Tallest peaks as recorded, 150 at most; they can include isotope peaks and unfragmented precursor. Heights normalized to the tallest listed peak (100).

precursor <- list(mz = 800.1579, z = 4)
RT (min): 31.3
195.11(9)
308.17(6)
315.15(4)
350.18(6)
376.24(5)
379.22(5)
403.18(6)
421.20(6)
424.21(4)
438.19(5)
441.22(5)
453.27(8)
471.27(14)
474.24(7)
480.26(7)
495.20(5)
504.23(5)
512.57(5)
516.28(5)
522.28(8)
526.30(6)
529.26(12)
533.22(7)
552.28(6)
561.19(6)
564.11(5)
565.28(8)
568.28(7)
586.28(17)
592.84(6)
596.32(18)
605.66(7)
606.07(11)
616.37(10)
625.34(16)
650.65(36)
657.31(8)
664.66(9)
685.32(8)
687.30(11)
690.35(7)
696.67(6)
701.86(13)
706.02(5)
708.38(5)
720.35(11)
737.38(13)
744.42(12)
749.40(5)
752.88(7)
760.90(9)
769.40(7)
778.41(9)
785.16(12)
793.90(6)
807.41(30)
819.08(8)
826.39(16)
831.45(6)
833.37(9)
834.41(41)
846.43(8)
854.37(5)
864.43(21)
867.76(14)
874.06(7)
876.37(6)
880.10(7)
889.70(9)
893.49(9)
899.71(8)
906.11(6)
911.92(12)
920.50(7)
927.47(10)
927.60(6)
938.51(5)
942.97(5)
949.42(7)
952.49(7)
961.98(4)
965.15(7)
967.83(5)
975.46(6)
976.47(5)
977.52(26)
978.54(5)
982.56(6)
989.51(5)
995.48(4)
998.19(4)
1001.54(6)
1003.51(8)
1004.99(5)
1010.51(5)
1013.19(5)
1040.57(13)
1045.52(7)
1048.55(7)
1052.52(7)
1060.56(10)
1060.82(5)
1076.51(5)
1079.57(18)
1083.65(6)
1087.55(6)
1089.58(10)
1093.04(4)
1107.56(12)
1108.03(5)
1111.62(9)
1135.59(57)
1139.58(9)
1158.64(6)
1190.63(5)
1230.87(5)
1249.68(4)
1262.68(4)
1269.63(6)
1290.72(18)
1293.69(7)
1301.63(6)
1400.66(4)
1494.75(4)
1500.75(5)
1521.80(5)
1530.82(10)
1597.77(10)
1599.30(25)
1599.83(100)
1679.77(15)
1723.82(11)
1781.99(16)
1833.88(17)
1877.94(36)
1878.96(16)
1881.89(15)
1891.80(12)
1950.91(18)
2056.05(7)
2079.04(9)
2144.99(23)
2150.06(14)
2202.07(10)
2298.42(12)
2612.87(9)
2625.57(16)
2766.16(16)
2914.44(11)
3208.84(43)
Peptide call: KVADALTNAVAHVDDM(ox)PNALSALSDLHAH(cam)K [long shot] / KVADALTNAVAHVDDM(ox)PNALSALSDLH(cam)AHK [long shot] / KVADALTNAVAHVDDM(ox)PNALSALSD(cam)LHAHK [long shot]
Positional isomers that this scan does not fully resolve.
Precursor neutral mass: 3196.602 Da
Fragment ions, taking the likeliest candidate: 1135.59 y10, 834.41 b16^2, 650.65 b19^3, 977.52 y8, 1599.30 parent^2, 864.43 y7, 1290.72 b13, 596.32 b12^2, 2150.06 b21, 1530.82 y14, 760.90 b15^2, 846.43 y7-18, 1048.55 y9, 480.26 y8-18^2, 975.46 b19^2, 308.17 VAH internal, 1108.03 y20^2, 708.38 y13-18^2, 424.21 y7-17^2, 995.48 y18-17^2

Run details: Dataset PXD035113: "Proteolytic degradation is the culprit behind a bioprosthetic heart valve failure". The material is from Homo sapiens. Leaflet tissue homogenised in T-PER with protease inhibitors, acetone precipitation, urea, DTT/iodoacetamide, trypsin digestion, C18 ZipTip desalting; nanoUHPLC C18 (Bruker Fifteen column), timsTOF Pro DDA-PASEF, positive mode. Protease used: trypsin.